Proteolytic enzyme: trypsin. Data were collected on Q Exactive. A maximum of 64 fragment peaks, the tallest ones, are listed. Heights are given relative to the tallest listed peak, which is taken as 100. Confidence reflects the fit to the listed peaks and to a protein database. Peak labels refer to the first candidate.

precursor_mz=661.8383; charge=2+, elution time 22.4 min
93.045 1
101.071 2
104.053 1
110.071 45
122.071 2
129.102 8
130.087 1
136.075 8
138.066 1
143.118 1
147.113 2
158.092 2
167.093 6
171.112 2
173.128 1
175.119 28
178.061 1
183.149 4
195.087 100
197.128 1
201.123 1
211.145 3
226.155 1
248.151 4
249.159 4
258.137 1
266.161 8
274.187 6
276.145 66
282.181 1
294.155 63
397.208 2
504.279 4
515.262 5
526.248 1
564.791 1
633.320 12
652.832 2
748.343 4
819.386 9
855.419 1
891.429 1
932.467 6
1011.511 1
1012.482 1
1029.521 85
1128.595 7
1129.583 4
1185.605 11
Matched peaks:
175.12	y1+
504.28	y4+
633.32	y5+
748.34	y6+
932.47	y8+
1029.52	y9+
515.26	y9++
1128.60	y10+
564.79	y10++
1185.61	y11+
195.09	b2+
294.16	b3+
819.39	b8+
158.09	y1-NH3+
1011.51	y9-H2O+
1012.48	y9-NH3+
276.15	b3-H2O+
167.09	a2+
266.16	a3+
652.83	prec-H2O++
183.15	int(PL-CO)
197.13	int(VP)
211.15	int(PL)
282.18	int(PLA)
397.21	int(PLAD)
526.25	int(PLADE)
110.07	imm. H
Best hit: HGVPLADETLDR
Reliability: near certain
Other contenders: -
Modified residues: none; Chemical formula: C56H91N17O20; Precursor mass error: -0.4 ppm; Share of listed intensity explained: 90%; Cleavages seen: 8 of 11; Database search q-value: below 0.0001; Measured neutral mass: 1321.662 Da; Order not shown by the fragments: L5-A6, T9-D11